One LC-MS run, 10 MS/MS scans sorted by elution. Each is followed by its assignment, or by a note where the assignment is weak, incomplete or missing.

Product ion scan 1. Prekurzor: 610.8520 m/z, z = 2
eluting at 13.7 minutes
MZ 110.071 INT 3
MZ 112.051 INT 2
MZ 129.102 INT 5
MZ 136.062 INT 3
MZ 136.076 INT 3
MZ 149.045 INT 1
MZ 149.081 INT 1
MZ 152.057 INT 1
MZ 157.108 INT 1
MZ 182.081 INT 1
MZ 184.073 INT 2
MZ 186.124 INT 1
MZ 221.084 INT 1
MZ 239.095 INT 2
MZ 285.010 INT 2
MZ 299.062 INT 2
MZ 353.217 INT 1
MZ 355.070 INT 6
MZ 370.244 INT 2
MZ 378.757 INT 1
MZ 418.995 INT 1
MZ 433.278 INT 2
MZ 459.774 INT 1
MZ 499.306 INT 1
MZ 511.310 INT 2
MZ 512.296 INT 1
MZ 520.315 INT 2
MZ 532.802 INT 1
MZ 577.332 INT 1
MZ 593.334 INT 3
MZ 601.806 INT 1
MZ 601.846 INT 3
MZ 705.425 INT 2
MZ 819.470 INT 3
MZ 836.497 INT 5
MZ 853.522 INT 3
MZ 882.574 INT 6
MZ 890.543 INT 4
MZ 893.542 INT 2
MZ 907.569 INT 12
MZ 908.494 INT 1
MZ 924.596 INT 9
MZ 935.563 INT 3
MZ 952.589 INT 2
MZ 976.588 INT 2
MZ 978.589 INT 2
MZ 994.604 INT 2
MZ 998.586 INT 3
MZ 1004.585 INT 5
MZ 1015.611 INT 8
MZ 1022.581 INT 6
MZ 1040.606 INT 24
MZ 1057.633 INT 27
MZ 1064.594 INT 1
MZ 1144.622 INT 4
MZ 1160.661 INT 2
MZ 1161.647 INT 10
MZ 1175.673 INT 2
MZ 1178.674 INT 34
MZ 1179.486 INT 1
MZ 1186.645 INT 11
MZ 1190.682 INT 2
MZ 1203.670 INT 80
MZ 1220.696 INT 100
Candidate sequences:
1. RRRAAKNVSY: 90%
Modifications: none | Formula: C51H89N21O14 | Calculated monoisotopic mass: 1219.6898 Da | Bond coverage: 6 of 9
Peak annotations: [(136.076, "imm(Y)"), (182.081, "y1+"), (370.244, "b6++"), (511.310, "b9-H2O++"), (520.315, "b9++"), (532.802, "y9++"), (601.846, "prec-H2O++"), (836.497, "b7-NH3+"), (853.522, "b7+"), (908.494, "y8+"), (924.596, "a8+"), (935.563, "b8-NH3+"), (952.589, "b8+"), (1064.594, "y9+"), (1220.696, "prec+")]

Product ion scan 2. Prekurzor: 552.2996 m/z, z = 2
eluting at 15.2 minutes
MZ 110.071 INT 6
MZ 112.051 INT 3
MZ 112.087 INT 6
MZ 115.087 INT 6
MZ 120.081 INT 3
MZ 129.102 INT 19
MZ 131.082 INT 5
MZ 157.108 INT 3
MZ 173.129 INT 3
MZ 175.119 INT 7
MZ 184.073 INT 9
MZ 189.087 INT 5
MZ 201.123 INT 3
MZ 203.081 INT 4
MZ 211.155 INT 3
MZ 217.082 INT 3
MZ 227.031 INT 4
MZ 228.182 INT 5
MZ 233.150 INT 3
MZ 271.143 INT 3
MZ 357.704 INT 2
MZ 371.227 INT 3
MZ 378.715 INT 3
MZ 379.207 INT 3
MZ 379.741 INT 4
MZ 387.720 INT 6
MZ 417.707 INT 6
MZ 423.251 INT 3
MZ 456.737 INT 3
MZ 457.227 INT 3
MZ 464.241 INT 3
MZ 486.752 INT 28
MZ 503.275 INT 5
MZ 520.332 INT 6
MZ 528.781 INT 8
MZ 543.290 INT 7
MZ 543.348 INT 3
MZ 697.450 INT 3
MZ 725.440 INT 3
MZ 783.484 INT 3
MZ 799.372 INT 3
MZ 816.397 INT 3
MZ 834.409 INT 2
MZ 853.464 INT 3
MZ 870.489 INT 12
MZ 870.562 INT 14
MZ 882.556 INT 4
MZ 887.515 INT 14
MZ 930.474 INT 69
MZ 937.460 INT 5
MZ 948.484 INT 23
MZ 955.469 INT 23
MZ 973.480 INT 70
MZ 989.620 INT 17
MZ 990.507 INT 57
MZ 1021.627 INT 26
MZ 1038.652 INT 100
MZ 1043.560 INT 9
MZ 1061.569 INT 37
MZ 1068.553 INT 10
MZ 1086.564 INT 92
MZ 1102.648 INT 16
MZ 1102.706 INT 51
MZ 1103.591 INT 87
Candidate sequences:
1. SEERRSARL: 90%
Modifications: none | Formula: C43H78N18O16 | Calculated monoisotopic mass: 1102.5843 Da | Bond coverage: 4 of 8
Peak annotations: [(112.087, "imm(R-NH3)"), (189.087, "a2+"), (217.082, "b2+"), (371.227, "y6-NH3++"), (379.741, "y6++"), (486.752, "b8++"), (543.290, "prec-H2O++"), (799.372, "b7-NH3+"), (816.397, "b7+"), (870.489, "y7-NH3+"), (887.515, "y7+"), (955.469, "b8-NH3+"), (1103.591, "prec+")]

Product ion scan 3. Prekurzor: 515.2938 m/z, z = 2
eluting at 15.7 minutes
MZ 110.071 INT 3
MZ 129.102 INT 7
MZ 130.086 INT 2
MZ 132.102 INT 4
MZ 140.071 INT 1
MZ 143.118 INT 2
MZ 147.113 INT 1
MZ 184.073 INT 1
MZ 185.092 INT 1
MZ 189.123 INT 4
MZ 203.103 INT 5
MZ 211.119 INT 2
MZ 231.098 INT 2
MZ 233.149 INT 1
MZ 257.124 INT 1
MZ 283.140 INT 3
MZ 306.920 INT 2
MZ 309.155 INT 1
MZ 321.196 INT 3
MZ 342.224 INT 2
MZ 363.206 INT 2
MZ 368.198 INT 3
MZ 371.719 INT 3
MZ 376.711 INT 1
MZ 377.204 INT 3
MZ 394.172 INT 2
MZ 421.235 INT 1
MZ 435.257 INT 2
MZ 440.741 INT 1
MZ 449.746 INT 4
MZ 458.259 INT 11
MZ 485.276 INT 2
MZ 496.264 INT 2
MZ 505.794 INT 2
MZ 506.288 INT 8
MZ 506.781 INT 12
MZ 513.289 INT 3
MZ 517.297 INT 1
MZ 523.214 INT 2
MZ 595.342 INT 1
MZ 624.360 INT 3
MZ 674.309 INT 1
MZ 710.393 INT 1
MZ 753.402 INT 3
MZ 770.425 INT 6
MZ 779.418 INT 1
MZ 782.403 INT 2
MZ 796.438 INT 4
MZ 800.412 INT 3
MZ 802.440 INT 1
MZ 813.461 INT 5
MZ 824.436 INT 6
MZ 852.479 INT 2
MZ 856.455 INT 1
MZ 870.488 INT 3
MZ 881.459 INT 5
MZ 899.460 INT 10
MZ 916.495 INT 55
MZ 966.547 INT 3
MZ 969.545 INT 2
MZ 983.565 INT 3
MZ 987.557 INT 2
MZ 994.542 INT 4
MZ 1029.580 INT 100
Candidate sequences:
1. ARREKEAGL: 99%
Modifications: none | Formula: C42H76N16O14 | Calculated monoisotopic mass: 1028.5727 Da | Bond coverage: 6 of 8
Peak annotations: [(132.102, "y1+"), (189.123, "y2+"), (211.119, "b2-NH3+"), (321.196, "b5++"), (376.711, "b6-H2O++"), (377.204, "b6-NH3++"), (421.235, "b7++"), (440.741, "b8-H2O++"), (449.746, "b8++"), (496.264, "b4-NH3+"), (506.288, "prec-H2O++"), (506.781, "prec-NH3++"), (513.289, "b4+"), (517.297, "y5+"), (624.360, "b5-NH3+"), (753.402, "b6-NH3+"), (770.425, "b6+"), (802.440, "y7+"), (824.436, "b7-NH3+"), (881.459, "b8-NH3+"), (1029.580, "prec+")]

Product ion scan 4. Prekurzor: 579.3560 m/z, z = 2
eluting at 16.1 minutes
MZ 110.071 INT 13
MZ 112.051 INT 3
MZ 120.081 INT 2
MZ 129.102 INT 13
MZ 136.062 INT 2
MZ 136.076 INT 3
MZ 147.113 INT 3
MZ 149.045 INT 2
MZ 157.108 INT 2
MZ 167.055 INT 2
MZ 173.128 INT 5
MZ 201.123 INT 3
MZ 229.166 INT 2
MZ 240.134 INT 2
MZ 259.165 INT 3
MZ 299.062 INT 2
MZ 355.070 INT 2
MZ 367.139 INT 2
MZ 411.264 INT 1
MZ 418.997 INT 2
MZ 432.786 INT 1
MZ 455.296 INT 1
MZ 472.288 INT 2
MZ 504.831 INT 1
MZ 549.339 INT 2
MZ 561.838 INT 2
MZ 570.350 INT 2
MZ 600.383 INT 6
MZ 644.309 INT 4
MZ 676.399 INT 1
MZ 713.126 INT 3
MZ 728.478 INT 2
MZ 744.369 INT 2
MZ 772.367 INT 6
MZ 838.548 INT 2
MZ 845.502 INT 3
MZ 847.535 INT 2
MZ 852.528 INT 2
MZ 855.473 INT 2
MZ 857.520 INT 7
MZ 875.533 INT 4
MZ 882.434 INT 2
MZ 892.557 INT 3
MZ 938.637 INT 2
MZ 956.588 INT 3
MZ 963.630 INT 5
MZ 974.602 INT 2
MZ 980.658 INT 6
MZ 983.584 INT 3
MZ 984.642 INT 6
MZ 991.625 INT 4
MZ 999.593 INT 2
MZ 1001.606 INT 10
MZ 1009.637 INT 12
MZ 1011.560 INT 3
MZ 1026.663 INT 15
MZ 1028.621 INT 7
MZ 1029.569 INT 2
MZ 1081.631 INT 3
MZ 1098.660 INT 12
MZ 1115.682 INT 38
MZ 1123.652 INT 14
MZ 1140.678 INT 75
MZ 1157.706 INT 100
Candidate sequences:
1. RRQLRKAVM: 90%
Modifications: none | Formula: C48H92N20O11S | Calculated monoisotopic mass: 1156.6975 Da | Bond coverage: 5 of 8
Peak annotations: [(411.264, "b6-NH3++"), (455.296, "b7++"), (504.831, "b8++"), (570.350, "prec-H2O++"), (838.548, "b6+"), (845.502, "y7+"), (892.557, "b7-NH3+"), (991.625, "b8-NH3+"), (1001.606, "y8+"), (1157.706, "prec+")]

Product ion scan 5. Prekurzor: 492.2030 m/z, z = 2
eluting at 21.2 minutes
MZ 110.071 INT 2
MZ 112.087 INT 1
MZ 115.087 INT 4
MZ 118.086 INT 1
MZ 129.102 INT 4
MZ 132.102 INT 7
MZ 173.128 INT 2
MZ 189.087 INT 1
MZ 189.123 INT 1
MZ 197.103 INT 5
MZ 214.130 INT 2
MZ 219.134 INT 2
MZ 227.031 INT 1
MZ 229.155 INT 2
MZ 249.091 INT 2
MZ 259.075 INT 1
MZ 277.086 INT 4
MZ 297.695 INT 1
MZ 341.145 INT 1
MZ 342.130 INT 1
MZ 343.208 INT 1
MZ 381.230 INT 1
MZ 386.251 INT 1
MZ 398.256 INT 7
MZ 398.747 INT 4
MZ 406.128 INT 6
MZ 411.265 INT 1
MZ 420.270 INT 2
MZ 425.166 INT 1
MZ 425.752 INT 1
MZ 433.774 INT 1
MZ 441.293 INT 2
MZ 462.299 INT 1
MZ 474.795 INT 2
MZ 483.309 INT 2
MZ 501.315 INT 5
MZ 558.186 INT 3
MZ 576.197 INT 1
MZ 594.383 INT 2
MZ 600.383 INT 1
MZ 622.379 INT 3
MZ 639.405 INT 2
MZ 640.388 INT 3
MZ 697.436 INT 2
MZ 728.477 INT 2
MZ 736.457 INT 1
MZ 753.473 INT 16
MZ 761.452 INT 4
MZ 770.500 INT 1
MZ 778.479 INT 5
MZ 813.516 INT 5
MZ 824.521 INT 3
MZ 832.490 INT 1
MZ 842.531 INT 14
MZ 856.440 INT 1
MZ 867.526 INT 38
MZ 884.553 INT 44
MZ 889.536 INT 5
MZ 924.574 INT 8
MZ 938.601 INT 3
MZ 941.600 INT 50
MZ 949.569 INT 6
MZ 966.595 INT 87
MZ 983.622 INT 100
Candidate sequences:
1. M[Oxidation]EESTNGSL: 90%
Modifications: oxidation on M1 | Formula: C37H62N10O19S | Calculated monoisotopic mass: 982.3913 Da | Bond coverage: 4 of 8
Peak annotations: [(132.102, "y1+"), (219.134, "y2+"), (249.091, "a2+"), (259.075, "b2-H2O+"), (277.086, "b2+"), (342.130, "b3-CH4SO+"), (406.128, "b3+"), (576.197, "b5-H2O+")]

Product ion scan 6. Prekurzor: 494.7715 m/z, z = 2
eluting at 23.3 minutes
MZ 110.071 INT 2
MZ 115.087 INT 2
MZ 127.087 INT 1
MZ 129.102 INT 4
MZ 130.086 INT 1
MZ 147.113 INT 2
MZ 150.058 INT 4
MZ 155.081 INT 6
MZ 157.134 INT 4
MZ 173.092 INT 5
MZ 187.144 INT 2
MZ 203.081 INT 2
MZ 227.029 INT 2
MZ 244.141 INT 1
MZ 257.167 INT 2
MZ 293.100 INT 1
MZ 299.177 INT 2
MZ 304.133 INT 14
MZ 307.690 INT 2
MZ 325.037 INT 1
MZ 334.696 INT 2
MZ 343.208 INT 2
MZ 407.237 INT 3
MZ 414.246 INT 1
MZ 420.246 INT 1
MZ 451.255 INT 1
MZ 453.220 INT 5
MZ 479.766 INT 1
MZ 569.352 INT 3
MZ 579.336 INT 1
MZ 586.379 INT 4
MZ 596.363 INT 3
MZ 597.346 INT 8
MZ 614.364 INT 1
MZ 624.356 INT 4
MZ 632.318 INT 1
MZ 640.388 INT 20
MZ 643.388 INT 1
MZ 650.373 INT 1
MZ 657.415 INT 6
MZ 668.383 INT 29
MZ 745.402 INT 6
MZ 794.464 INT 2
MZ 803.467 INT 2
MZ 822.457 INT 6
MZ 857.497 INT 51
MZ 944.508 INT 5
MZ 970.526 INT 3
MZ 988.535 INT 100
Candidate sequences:
1. SRLRTAPGM: 99%
Modifications: none | Formula: C40H73N15O12S | Calculated monoisotopic mass: 987.5284 Da | Bond coverage: 7 of 8
Peak annotations: [(150.058, "y1+"), (244.141, "b2+"), (257.167, "b4++"), (299.177, "b5-NH3++"), (304.133, "y3+"), (307.690, "b5++"), (334.696, "b6-NH3++"), (343.208, "b6++"), (420.246, "b8++"), (451.255, "y8++"), (596.363, "b5-H2O+"), (597.346, "b5-NH3+"), (632.318, "y6+"), (668.383, "b6-NH3+"), (745.402, "y7+"), (822.457, "b8-NH3+"), (988.535, "prec+")]

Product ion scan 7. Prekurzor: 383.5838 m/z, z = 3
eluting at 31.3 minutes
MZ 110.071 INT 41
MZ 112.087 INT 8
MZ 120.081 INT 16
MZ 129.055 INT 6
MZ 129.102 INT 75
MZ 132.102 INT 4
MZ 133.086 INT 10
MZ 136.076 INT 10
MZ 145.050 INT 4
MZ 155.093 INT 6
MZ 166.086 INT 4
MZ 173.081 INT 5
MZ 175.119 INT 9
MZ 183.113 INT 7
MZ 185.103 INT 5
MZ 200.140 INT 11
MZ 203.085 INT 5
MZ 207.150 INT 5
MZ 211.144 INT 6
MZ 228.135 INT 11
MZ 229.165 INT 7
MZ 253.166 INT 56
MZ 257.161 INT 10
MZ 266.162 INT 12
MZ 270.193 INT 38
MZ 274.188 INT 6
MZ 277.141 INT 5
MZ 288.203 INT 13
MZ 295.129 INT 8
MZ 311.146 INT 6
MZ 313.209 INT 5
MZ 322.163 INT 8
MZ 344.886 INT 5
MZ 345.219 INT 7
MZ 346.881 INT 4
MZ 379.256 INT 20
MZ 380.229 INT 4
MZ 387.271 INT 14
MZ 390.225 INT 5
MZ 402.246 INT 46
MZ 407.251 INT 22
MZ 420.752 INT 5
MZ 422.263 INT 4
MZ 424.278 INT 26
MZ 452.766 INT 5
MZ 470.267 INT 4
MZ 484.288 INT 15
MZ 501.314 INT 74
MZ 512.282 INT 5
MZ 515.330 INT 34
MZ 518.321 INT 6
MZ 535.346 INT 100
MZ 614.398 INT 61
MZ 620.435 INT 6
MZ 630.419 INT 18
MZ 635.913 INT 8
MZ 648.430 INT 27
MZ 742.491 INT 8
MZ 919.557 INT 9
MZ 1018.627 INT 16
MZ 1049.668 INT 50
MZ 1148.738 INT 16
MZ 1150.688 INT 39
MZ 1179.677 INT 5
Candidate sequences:
1. LRHKLNLRV: 99%
Modifications: none | Formula: C51H93N19O11 | Calculated monoisotopic mass: 1147.7302 Da | Bond coverage: 6 of 8
Peak annotations: [(110.071, "imm(H)"), (112.087, "imm(R-NH3)"), (200.140, "int(LN-CO)"), (228.135, "int(LN)"), (253.166, "b2-NH3+"), (257.161, "y2-NH3+"), (266.162, "int(HK)"), (270.193, "b2+"), (274.188, "y2+"), (379.256, "a3+"), (387.271, "y3+"), (390.225, "b3-NH3+"), (407.251, "b3+"), (422.263, "int(RHK)"), (484.288, "y4-NH3+"), (501.314, "y4+"), (535.346, "b4+"), (614.398, "y5+"), (620.435, "a5+"), (630.419, "b5-H2O+"), (648.430, "b5+"), (742.491, "y6+"), (1018.627, "y8-NH3+"), (1148.738, "prec+")]

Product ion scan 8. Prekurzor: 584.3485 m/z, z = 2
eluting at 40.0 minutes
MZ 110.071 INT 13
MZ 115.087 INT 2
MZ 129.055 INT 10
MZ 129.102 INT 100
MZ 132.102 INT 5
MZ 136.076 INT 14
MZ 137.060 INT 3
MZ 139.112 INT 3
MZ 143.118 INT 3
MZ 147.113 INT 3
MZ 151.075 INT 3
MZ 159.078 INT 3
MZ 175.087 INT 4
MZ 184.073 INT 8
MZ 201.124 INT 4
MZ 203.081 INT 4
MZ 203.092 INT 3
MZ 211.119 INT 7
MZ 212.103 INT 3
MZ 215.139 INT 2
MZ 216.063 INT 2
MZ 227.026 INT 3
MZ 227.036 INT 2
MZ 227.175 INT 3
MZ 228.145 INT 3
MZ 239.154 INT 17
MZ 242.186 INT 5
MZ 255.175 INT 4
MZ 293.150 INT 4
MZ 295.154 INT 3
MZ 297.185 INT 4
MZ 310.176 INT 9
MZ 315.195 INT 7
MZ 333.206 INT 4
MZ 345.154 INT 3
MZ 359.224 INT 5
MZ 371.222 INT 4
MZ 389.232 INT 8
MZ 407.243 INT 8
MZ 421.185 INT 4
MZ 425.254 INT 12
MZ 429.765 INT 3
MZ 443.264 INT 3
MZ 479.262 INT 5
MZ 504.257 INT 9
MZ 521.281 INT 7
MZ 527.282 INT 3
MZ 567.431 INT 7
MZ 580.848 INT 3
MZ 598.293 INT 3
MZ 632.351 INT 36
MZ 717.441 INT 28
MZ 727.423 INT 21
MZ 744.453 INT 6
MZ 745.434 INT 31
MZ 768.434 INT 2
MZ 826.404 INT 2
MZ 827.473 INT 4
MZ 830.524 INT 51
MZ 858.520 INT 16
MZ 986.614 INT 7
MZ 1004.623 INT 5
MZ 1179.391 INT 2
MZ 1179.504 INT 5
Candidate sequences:
1. ARFEKILKY: 99%
Modifications: none | Formula: C56H90N14O13 | Calculated monoisotopic mass: 1166.6812 Da | Bond coverage: 6 of 8
Peak annotations: [(136.076, "imm(Y)"), (211.119, "b2-NH3+"), (228.145, "b2+"), (293.150, "y2-NH3+"), (310.176, "y2+"), (429.765, "b7++"), (504.257, "b4+"), (632.351, "b5+"), (717.441, "a6+"), (727.423, "b6-H2O+"), (745.434, "b6+"), (830.524, "a7+"), (858.520, "b7+"), (986.614, "b8+")]

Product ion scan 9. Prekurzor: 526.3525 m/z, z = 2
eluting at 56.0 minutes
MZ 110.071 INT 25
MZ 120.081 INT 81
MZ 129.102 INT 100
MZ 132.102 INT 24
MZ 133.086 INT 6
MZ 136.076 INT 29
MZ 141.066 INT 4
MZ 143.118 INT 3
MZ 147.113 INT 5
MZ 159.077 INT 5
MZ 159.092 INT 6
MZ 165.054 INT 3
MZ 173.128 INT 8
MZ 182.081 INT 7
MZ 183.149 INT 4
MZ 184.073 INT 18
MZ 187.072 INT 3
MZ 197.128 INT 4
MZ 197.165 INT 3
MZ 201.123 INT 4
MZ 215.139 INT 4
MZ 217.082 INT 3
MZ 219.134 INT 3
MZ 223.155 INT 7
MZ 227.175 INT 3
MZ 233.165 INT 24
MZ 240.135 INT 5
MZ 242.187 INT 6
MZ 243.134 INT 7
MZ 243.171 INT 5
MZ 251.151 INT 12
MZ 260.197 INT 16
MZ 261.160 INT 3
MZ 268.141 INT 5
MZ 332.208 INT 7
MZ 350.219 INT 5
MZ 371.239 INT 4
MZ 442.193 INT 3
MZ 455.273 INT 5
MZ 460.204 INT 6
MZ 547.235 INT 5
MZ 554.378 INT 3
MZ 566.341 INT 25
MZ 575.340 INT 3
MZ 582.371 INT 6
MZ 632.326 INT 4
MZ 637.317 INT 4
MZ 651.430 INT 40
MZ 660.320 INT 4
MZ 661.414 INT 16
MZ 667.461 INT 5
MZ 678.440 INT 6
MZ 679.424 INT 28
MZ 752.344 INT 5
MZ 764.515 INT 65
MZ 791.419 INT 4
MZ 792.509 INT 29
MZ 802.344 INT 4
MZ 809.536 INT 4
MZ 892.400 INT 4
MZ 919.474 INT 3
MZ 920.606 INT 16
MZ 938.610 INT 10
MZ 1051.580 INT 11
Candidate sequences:
1. [Gln->pyro-Glu]-QRLGKILKI: 65%
2. [Gln->pyro-Glu]-QRLGKILKL: 35%
These differ only by I and L, which have the same mass.
Peak annotations under the best match: [(132.102, "y1+"), (242.187, "y2-H2O+"), (243.171, "y2-NH3+"), (260.197, "y2+"), (268.141, "b2+"), (566.341, "b5+"), (651.430, "a6+"), (661.414, "b6-H2O+"), (679.424, "b6+"), (764.515, "a7+"), (792.509, "b7+"), (920.606, "b8+")]

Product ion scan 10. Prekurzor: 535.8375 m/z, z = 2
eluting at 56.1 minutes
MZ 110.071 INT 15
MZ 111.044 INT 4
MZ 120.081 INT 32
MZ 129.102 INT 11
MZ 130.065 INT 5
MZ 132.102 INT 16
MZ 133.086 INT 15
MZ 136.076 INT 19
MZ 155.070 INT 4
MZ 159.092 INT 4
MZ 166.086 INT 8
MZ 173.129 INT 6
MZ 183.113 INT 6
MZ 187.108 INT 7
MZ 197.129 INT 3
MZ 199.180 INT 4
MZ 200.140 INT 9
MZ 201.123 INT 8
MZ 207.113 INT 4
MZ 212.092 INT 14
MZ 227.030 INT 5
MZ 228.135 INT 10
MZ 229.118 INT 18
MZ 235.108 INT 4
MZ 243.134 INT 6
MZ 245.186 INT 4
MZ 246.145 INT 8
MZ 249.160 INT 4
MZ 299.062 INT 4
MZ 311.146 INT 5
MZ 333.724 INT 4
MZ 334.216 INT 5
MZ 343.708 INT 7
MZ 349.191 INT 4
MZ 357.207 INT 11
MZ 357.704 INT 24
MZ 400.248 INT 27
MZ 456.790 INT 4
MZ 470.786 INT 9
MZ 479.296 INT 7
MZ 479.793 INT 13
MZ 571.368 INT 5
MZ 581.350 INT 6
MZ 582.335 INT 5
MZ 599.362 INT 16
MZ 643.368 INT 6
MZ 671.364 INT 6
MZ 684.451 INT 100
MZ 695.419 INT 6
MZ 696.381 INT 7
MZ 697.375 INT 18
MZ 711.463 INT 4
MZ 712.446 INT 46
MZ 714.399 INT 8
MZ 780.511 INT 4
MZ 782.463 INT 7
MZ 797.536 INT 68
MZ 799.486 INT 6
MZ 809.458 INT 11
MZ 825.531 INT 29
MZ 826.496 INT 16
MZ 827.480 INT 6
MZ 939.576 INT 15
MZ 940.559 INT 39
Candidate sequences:
1. KRLNSLLNI: 99%
Modifications: none | Formula: C47H87N15O13 | Calculated monoisotopic mass: 1069.6608 Da | Bond coverage: 4 of 8
Peak annotations: [(132.102, "y1+"), (228.135, "y2-H2O+"), (229.118, "y2-NH3+"), (246.145, "y2+"), (571.368, "a5+"), (581.350, "b5-H2O+"), (582.335, "b5-NH3+"), (599.362, "b5+"), (684.451, "a6+"), (695.419, "b6-NH3+"), (712.446, "b6+"), (797.536, "a7+"), (825.531, "b7+"), (939.576, "b8+")]

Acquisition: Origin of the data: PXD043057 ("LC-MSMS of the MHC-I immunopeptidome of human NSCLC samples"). Species: Homo sapiens. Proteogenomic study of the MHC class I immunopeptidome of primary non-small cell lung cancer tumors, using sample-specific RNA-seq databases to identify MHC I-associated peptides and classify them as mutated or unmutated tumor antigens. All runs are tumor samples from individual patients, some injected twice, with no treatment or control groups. Sample details: material: lung tumor tissue; clinical group: non-small cell lung carcinoma; extract: MHC class I immunoprecipitation (W6/32), eluted peptides. The peptides were measured without protease digestion. These spectra were measured on orbitrap.